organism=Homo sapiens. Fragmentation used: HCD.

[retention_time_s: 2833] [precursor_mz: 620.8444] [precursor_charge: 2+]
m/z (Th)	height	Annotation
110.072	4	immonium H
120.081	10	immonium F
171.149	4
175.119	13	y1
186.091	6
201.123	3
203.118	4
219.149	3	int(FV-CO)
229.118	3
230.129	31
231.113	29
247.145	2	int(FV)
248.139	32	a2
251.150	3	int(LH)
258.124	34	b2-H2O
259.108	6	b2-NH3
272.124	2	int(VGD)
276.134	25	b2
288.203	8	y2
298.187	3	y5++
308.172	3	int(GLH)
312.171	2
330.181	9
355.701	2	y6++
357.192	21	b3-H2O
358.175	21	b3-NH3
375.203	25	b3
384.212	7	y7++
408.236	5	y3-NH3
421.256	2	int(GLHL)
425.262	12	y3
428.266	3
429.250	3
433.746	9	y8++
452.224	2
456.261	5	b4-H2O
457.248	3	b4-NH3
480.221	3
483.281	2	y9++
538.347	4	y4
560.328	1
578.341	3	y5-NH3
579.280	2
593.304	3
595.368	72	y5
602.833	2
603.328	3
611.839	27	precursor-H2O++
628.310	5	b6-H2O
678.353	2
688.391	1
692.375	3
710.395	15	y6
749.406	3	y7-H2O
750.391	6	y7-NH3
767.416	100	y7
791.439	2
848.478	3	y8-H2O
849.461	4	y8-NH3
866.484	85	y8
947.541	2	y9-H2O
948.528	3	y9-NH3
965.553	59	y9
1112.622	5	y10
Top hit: QFVVGDGLHLR, confident, 99%
Mods: none; Molecular formula: C56H89N17O15; Theoretical neutral mass: 1239.6724 Da; Explained intensity: 84%; Backbone bonds with an ion: 10 of 10